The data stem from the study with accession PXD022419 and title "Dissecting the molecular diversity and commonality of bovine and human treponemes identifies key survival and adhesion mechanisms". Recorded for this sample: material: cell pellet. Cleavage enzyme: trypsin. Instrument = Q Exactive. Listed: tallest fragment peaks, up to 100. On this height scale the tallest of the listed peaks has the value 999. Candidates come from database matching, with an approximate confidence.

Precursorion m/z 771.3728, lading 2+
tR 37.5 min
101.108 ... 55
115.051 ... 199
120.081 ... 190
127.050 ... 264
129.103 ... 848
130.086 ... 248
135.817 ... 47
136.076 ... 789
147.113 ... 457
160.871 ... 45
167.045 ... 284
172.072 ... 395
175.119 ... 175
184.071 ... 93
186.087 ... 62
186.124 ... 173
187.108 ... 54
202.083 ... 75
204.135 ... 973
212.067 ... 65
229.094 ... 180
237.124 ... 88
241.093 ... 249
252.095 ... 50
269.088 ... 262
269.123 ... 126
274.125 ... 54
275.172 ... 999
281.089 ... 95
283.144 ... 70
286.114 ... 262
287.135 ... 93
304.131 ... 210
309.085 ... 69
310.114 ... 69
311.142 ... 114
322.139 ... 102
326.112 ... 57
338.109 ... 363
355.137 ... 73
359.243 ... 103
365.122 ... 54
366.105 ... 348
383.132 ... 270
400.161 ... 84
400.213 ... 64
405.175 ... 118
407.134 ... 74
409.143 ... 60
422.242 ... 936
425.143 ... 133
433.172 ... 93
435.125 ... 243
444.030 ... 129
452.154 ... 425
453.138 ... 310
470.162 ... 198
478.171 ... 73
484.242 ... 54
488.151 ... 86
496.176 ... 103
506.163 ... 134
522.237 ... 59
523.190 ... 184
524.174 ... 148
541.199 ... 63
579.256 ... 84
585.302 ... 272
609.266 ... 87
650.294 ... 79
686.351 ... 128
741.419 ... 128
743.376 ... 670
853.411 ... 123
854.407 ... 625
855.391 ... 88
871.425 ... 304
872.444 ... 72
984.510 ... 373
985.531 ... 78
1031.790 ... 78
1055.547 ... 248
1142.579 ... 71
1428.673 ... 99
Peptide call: GGGNNSAIQGTYFAGK
Conf.: 0.99
Close rivals: -
Modifications: none
Intensity explained: 66%
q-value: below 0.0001
Source protein: Alanine--tRNA ligase (HMPREF9195_02221, A0AA87TFK0)
Precursor neutral mass: 1540.731 Da
Peak annotations: {"y1": 147.113, "y2": 204.135, "y3": 275.172, "y4": 422.242, "y5": 585.302, "y6": 686.351, "y7": 743.376, "y8": 871.425, "y9": 984.510, "y10": 1055.547, "y11": 1142.579, "b2": 115.051, "b3": 172.072, "b4": 286.114, "b5": 400.161, "y1-H2O": 129.103, "y1-NH3": 130.086, "y2-H2O": 186.124, "y2-NH3": 187.108, "y8-H2O": 853.411, "y8-NH3": 854.407, "y9-NH3²⁺": 484.242, "b4-NH3": 269.088, "b5-NH3": 383.132, "b6-NH3": 470.162, "b7-NH3": 541.199, "int(NS-H2O)": 184.071, "int(QG)": 186.087, "int(NS)": 202.083, "int(NN)": 229.094, "int(QGT-H2O)": 269.123, "int(YF-CO)": 283.144, "int(QGT)": 287.135, "int(GTY-H2O)": 304.131, "int(YF)": 311.142, "int(GTY)": 322.139, "Imm-K": 101.108, "Imm-F": 120.081, "Imm-Y": 136.076}